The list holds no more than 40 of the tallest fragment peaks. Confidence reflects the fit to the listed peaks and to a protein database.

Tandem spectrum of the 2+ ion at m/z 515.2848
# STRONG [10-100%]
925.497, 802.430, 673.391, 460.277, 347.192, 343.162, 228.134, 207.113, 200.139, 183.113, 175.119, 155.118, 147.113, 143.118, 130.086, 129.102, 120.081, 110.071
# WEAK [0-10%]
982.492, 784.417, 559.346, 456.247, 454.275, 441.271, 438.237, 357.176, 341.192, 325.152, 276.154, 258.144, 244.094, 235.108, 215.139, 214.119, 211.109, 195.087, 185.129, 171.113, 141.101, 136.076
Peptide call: NLENVLAEK - confident, 99%
Elemental formula: C44H76N12O16; Calculated monoisotopic mass: 1028.5502 Da; Mass error: +4.7 ppm; Bond coverage: 7 of 8; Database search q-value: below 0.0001; Protein's organism: Homo sapiens; Order not shown by the fragments: N1-L2
Explained peaks: y_1-H2O (129.102), y_1-NH3 (130.086), y_1 (147.113), internal LA (185.129), a_2 (200.139), b_2-NH3 (211.109), internal NV (214.119), b_2 (228.134), internal EN (244.094), y_2-H2O (258.144), y_2 (276.154), internal ENV-H2O (325.152), internal ENV (343.162), y_3 (347.192), b_3 (357.176), internal LENV (456.247), y_4 (460.277), y_5 (559.346), y_6 (673.391), y_7-H2O (784.417), y_7 (802.430)

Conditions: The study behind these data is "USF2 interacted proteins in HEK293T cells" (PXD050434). The biological material was derived from Homo sapiens. Conditions of this sample: strain: HEK293T; material: cells; genotype: overexpression of GFP-USF2; treatment: GFP-Trap pull-down (bait GFP-USF2); extract: GFP-Trap eluate. Protein digestion was performed with trypsin. Fragment spectra were generated by HCD and measured on Orbitrap Exploris 240.